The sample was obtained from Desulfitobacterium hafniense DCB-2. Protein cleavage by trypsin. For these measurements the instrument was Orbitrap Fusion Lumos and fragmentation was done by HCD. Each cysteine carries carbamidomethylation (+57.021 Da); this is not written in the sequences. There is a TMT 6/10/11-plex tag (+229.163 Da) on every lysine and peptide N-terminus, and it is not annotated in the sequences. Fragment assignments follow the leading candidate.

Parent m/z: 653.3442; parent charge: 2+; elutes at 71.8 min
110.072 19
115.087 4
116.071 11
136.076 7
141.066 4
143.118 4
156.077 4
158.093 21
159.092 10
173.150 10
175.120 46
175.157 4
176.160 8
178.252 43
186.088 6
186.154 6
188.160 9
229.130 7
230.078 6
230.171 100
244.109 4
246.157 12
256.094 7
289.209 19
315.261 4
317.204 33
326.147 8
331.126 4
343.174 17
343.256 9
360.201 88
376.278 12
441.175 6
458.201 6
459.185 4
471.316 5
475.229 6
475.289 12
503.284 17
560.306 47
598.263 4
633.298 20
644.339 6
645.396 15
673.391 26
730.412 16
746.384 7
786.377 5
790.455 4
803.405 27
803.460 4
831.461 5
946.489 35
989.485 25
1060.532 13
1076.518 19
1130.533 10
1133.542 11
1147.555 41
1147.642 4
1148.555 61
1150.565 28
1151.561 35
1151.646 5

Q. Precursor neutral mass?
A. Neutral mass: 1304.674 Da; formula: (m/z − 1.00728) × 2.

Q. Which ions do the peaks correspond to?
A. 175.12 = y1 | 246.16 = y2 | 360.20 = y3 | 475.23 = y4 | 633.30 = y6 | 746.38 = y7 | 803.41 = y8 | 989.49 = y9 | 317.20 = b1 | 503.28 = b2 | 560.31 = b3 | 673.39 = b4 | 730.41 = b5 | 831.46 = b6 | 946.49 = b7 | 1060.53 = b8 | 158.09 = y1-17 | 229.13 = y2-17 | 343.17 = y3-17 | 458.20 = y4-17 | 786.38 = y8-17 | 289.21 = a1 | 475.29 = a2 | 645.40 = a4 | 803.46 = a6 | 644.34 = p-18^2+ | 186.09 = int(NA) | 230.08 = int(DN) | 244.11 = int(WG) | 331.13 = int(TDN) | 159.09 = Imm-W | 230.17 = intact tag

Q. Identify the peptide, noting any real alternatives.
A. {"SWGIGTDNAR": "high"}

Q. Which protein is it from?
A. FAD:protein FMN transferase (Dhaf_1499, B8FP26), residues 157 to 166.